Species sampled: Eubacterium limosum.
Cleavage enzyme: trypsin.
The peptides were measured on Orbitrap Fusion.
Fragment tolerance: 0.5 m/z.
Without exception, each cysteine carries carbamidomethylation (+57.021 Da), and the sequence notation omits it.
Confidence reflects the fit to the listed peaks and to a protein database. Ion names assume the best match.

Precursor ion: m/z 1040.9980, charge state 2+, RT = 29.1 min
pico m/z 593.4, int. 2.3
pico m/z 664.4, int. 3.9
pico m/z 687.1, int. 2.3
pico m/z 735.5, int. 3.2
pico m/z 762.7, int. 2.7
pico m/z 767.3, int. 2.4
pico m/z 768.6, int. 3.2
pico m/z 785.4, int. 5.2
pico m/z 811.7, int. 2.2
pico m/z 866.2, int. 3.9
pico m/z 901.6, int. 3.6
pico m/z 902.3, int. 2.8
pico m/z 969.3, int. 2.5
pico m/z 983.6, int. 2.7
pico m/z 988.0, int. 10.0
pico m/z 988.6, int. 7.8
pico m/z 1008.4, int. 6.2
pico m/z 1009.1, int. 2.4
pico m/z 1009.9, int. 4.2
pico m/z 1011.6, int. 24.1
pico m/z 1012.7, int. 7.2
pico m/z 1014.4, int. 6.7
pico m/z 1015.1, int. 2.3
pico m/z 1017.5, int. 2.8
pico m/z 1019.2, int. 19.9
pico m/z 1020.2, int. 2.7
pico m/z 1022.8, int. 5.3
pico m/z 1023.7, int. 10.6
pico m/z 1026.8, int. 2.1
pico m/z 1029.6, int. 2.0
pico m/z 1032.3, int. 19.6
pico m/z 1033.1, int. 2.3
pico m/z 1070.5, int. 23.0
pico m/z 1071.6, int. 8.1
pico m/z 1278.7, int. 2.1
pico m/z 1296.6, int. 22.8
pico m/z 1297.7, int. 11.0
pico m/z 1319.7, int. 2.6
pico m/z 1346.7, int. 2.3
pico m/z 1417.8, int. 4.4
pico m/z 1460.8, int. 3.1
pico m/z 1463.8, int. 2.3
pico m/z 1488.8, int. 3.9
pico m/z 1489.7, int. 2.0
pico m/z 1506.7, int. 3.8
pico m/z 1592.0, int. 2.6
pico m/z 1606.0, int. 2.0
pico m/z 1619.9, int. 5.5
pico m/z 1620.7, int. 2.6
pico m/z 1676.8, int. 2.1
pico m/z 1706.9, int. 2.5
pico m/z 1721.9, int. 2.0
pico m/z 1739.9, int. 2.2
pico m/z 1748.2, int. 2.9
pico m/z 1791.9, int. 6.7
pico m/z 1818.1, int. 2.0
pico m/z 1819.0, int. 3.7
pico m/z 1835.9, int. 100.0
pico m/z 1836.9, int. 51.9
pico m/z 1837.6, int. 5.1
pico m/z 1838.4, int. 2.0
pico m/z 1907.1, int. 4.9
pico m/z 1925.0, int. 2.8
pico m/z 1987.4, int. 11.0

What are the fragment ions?
593.4 -> y5+; 664.4 -> y6+; 735.5 -> y7+; 768.6 -> b9-NH3+; 785.4 -> b9+; 983.6 -> a11+; 1011.6 -> b11+; 1012.7 -> b11+ 13C; 1032.3 -> precursor-H2O++; 1070.5 -> y10+; 1071.6 -> y10+ 13C; 1278.7 -> y12-H2O+; 1296.6 -> y12+; 1297.7 -> y12+ 13C; 1346.7 -> b14+; 1417.8 -> b15+; 1460.8 -> a16+; 1488.8 -> b16+; 1489.7 -> b16+ 13C; 1506.7 -> y14-NH3+; 1619.9 -> b17+; 1620.7 -> b17+ 13C; 1706.9 -> y16-NH3+; 1835.9 -> b19+; 1836.9 -> b19+ 13C

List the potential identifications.
GSGGVTVARPEGFMAAMTDAR 99%